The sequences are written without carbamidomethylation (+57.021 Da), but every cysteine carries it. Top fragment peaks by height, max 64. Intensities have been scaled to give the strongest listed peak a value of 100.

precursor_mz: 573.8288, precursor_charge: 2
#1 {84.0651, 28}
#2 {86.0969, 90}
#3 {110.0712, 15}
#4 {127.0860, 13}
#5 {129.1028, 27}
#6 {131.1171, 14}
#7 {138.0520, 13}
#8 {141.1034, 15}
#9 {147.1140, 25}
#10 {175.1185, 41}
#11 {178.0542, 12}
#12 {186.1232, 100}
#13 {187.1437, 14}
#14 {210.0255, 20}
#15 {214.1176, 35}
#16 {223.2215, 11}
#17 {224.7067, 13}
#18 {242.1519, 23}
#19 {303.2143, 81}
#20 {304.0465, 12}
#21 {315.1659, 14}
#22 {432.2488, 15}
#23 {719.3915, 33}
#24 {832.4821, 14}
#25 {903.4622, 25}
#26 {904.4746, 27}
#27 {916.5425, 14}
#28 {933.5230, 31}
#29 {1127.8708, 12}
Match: NVTLSLTDKR
Reliability: 99%
Close rivals: nothing close
Modified residues: none
Molecular formula: C48H87N15O17
Calculated monoisotopic mass: 1145.6404 Da
Precursor mass error: +2.3 ppm
Explained intensity: 56%
Cleavages seen: 5 of 9
Protein match: DNA topoisomerase 4 subunit B (parE, Q59961)
Protein's organism: Streptococcus pneumoniae
Precursor neutral mass: 1145.643 Da
Stretches of unproven order: N1-V2, S5-D8
Annotation: 86.0969 immonium L/I | 175.1185 y1 | 186.1232 a2 | 214.1176 b2 | 303.2143 y2 | 315.1659 b3 | 719.3915 y6 | 832.4821 y7 | 933.5230 y8

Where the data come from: Derived from Streptococcus pneumoniae TIGR4. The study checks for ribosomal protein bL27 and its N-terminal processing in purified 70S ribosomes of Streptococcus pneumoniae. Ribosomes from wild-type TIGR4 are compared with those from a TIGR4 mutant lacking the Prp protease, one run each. The sample: strain: TIGR4; material: purified 70S ribosome; extract: in-gel trypsin digest, three gel slices. The proteins had been digested by trypsin. Instrument: Q Exactive HF.